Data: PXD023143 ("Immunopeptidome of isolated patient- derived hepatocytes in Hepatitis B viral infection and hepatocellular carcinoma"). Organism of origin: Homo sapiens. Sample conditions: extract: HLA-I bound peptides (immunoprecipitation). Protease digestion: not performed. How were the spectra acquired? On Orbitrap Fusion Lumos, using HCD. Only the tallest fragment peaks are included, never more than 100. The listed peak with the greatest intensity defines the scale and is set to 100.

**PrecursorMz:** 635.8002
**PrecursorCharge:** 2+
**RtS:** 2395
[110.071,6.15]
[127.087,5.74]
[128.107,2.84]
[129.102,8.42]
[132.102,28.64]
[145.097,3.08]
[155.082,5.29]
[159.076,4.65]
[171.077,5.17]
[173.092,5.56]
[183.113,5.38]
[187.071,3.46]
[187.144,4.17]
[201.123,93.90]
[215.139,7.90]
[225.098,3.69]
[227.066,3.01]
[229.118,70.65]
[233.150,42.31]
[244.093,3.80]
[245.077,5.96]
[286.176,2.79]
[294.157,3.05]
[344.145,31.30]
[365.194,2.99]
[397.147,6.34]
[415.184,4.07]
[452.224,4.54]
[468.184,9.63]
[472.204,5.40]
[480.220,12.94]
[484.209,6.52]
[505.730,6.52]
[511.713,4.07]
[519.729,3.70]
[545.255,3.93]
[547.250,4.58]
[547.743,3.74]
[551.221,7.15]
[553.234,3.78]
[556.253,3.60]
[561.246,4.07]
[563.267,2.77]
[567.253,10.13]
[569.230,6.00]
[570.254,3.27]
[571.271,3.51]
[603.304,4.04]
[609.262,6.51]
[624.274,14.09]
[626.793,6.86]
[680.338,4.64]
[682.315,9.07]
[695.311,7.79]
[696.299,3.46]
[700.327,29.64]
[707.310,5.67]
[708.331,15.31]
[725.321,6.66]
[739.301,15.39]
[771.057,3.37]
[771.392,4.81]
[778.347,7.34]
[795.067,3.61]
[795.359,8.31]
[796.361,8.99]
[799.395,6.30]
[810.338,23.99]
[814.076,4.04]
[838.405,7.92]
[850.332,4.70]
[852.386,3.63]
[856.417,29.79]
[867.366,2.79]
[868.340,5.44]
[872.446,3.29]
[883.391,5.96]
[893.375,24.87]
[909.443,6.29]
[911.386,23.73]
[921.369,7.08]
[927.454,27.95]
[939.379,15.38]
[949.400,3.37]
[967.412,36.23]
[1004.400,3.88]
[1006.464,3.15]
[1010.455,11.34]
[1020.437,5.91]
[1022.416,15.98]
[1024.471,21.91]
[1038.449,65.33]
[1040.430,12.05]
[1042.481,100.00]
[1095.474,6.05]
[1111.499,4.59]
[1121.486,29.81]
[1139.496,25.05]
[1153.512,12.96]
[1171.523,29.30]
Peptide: VEDAGVHSGDATL (99%)
Theoretical neutral mass: 1269.5837 Da
Share of listed intensity explained: 71%
Protein: Carbamoyl-phosphate synthase [ammonia], mitochondrial (CPS1, P31327)
Precursor neutral mass: 1269.586 Da
Stretches of unproven order: none
What each peak is: imm H at 110.071 | y1 at 132.102 | AT-CO internal at 145.097 | AT-H2O internal at 155.082 | DA-CO internal at 159.076 | AT internal at 173.092 | DA internal at 187.071 | a2 at 201.123 | y2-H2O at 215.139 | HS internal at 225.098 | ED-H2O internal at 227.066 | b2 at 229.118 | y2 at 233.150 | DAG internal at 244.093 | ED internal at 245.077 | y3-H2O at 286.176 | GVH internal at 294.157 | b3 at 344.145 | AGVH internal at 365.194 | HSGD internal at 397.147 | b4 at 415.184 | b5 at 472.204 | b10(2+) at 484.209 | b11(2+) at 519.729 | y6-H2O at 545.255 | b12-H2O(2+) at 561.246 | y6 at 563.267 | b12(2+) at 570.254 | b6 at 571.271 | p-H2O(2+) at 626.793 | a7 at 680.338 | y7-H2O at 682.315 | y7 at 700.327 | b7 at 708.331 | b8 at 795.359 | y8 at 799.395 | y9-H2O at 838.405 | b9 at 852.386 | y9 at 856.417 | y10-H2O at 909.443 | y10 at 927.454 | b10-H2O at 949.400 | b10 at 967.412 | a11 at 1010.455 | b11-H2O at 1020.437 | y11-H2O at 1024.471 | b11 at 1038.449 | y11 at 1042.481 | a12 at 1111.499 | b12-H2O at 1121.486 | b12 at 1139.496 | y12-H2O at 1153.512 | y12 at 1171.523